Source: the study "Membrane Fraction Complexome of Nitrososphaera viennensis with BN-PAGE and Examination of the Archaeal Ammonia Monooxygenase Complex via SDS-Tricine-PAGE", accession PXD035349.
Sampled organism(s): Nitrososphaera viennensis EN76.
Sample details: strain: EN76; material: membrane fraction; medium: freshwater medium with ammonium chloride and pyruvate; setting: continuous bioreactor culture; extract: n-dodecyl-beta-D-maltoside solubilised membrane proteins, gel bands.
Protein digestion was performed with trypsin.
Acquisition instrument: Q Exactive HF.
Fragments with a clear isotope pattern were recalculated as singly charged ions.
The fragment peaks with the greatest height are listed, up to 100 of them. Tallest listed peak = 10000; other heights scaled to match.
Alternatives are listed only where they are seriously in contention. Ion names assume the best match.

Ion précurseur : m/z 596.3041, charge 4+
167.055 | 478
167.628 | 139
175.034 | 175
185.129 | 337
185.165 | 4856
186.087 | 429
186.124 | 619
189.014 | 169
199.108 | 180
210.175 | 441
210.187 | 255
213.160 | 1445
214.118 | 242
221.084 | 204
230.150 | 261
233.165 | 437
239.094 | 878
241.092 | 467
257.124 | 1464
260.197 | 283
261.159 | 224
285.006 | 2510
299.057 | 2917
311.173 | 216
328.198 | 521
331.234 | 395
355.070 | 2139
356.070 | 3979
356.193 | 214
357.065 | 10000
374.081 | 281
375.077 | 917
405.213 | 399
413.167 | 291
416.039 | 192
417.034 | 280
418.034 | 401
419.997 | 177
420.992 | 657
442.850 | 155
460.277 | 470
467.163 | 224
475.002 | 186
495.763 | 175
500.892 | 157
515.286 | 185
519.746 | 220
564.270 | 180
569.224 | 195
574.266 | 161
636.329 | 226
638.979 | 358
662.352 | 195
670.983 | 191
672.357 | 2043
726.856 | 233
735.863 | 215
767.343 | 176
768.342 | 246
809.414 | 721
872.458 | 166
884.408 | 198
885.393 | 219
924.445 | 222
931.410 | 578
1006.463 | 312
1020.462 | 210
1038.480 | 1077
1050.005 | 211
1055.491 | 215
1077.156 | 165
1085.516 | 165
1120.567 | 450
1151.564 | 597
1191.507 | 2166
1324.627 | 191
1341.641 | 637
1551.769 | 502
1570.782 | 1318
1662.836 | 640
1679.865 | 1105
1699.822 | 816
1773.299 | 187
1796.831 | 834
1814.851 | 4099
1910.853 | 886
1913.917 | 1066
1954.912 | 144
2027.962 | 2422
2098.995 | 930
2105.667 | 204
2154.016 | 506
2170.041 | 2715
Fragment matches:
mz,ion
260.20,y2
331.23,y3
460.28,y4
672.36,y6
809.41,y7
405.21,y7++
924.45,y8
1038.48,y9
519.75,y9++
1151.56,y10
1341.64,y11
1570.78,y13
1699.82,y14
1814.85,y15
1913.92,y16
2027.96,y17
2099.00,y18
1050.01,y18++
2170.04,y19
1085.52,y19++
213.16,b2
1020.46,y9-H2O
1324.63,y11-NH3
726.86,y12-NH3++
1796.83,y15-H2O
185.17,a2
257.12,internal AAN
356.19,internal AANV
413.17,internal PDEA
Interpretation: VIAANVDETKW[Trp->Kynurenin]INDHPDEALK
Estimated confidence: 0.90
PTMs: oxidation to kynurenine on W11
Elemental formula: C104H164N28O36
Error: +0.4 ppm
Cleavages seen: 16 of 20
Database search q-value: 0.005